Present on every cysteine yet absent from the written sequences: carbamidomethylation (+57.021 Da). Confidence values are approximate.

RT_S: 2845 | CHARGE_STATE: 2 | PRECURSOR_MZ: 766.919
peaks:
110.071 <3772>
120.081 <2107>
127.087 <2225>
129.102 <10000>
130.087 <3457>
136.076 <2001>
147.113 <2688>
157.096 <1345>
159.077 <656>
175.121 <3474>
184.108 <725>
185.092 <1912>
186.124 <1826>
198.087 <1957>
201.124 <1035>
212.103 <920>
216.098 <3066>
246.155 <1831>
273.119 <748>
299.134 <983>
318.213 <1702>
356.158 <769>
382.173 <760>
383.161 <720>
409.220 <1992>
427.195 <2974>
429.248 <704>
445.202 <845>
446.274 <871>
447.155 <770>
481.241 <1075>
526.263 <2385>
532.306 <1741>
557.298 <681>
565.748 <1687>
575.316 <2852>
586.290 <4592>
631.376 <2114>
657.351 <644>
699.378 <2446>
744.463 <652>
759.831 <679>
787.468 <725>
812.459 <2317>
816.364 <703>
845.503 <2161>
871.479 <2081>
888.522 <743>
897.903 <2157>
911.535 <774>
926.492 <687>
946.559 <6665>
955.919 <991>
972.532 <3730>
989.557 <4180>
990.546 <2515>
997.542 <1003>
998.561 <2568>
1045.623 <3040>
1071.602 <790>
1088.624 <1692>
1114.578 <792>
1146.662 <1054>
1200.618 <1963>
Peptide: AGTNTVTTLVEQK[+43.0058]K, 90%
PTMs: carbamylation on K13 | Theoretical neutral mass: 1531.8206 Da | Bond coverage: 8 of 13 | Protein: 60S ribosomal protein L7a (DPMN_156138, A0A9D4J7A4) | Protein positions: 138-151 | Species: Dreissena polymorpha | Measured neutral mass: 1531.823 Da
Identified fragments:
mz,ion
129.102,y1-H2O
130.087,y1-NH3
147.113,y1
212.103,b3-H2O
273.119,internal GTN
318.213,y2
427.195,b5-H2O
429.248,y3-NH3
445.202,b5
446.274,y3
526.263,b6-H2O
557.298,y4-H2O
575.316,y4
657.351,y5-NH3
787.468,y6
871.479,y7-NH3
888.522,y7
972.532,y8-NH3
989.557,y8
1071.602,y9-NH3
1088.624,y9

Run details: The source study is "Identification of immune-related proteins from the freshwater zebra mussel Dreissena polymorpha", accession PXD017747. Species: Dreissena polymorpha. Protease for the digest: trypsin. The experiment used Q Exactive HF as its mass spectrometer.